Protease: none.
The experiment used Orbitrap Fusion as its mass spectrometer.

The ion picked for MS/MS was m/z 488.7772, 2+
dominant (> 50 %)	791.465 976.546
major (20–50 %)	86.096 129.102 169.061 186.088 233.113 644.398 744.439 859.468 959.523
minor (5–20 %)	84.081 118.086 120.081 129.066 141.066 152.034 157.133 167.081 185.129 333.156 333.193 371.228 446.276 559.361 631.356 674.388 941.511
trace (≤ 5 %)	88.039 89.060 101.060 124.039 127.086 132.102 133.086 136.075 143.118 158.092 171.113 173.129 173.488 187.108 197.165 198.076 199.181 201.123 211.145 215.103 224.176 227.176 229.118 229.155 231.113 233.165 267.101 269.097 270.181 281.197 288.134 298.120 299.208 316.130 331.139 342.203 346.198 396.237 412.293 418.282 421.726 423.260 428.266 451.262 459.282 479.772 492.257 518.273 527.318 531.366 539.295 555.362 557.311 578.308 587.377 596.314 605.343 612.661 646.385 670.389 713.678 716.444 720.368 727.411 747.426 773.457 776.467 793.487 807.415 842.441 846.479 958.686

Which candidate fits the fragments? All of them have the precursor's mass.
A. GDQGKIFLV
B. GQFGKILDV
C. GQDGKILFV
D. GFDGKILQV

The answer is B.

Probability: 99%
Annotation:
y1 118.086
y2 233.113
y3 346.198
y4 459.282
y5 587.377
y6 644.398
y7 791.465
y7 2+ 396.237
b2 186.088
b3 333.156
b5 518.273
b6 631.356
b7 744.439
b8 859.468
y2-H2O 215.103
y7-H2O 773.457
y8-H2O 2+ 451.262
b2-NH3 169.061
b3-NH3 316.130
b7-NH3 727.411
b8-NH3 842.441
b8-NH3 2+ 421.726
a2 158.092
a7 716.444
precursor-H2O 2+ 479.772
precursor 976.546
internal-IL-CO 199.181
internal-LD-CO 201.123
internal-IL 227.176
internal-LD 229.118
internal-GKI 299.208
internal-FGK 333.193
internal-ILD 342.203
internal-GKIL 412.293
internal-FGKI 446.276
Imm-K-NH3 84.081
Imm-L/I 86.096
Imm-D 88.039
Imm-F 120.081